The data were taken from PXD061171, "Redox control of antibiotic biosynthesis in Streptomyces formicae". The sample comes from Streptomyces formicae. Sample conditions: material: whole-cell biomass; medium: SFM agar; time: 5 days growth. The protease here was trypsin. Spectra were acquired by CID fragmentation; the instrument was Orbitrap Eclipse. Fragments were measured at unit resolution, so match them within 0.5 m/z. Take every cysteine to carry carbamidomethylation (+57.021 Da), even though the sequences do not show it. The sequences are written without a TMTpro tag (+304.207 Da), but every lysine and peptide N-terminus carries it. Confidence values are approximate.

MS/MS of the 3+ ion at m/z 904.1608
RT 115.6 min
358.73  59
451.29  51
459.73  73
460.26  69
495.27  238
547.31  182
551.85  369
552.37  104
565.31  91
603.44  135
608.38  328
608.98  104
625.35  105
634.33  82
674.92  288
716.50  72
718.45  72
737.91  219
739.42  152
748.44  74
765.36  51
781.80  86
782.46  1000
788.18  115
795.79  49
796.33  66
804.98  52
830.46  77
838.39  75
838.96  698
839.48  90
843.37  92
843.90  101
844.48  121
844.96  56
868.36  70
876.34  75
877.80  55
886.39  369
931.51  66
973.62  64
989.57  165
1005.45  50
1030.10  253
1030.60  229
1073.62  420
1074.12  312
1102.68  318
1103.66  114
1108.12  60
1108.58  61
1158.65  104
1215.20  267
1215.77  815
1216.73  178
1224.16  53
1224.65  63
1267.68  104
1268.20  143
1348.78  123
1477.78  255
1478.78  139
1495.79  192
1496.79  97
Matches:
* GALGLSDAILPVYLEEISSTLSGT | 0.90
Molecular formula: C115[13C]7H201N25[15N]2O41 | Error: -1.6 ppm | Matched intensity: 51% | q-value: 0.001 | Observed mass: 2709.461 Da | Cleavage: one end was not made by the enzyme
Fragment annotation:
| m/z | ion |
|---|---|
| 1215.77 | b10 |
| 1073.62 | b18++ |
| 551.85 | b9++ |
| 608.38 | b10++ |
| 1102.68 | b9 |
| 1215.20 | b21-H2O++ |
| 1477.78 | y14-H2O |
| 1030.10 | b17++ |
| 495.27 | b8++ |
| 1495.79 | y14 |
| 547.31 | y6-H2O |
| 1216.73 | b10 M+1 |
| 989.57 | b8 |
| 1478.78 | y14-H2O M+1 |
| 603.44 | b4 |
| 844.48 | b14++ |
| 788.18 | b13++ |
| 1103.66 | b9 M+1 |
| 1267.68 | b22++ |
| 1158.65 | b20-H2O++ |
| 1496.79 | y14 M+1 |
| 565.31 | y6 |
| 634.33 | y7-H2O |
| 716.50 | b5 |
| 460.26 | y5-H2O |
| 973.62 | b16++ |
| 1108.12 | b19-H2O++ |
| 358.73 | b5++ |
| 1224.16 | b21++ |
| 765.36 | y8 |
| 1005.45 | y10-H2O |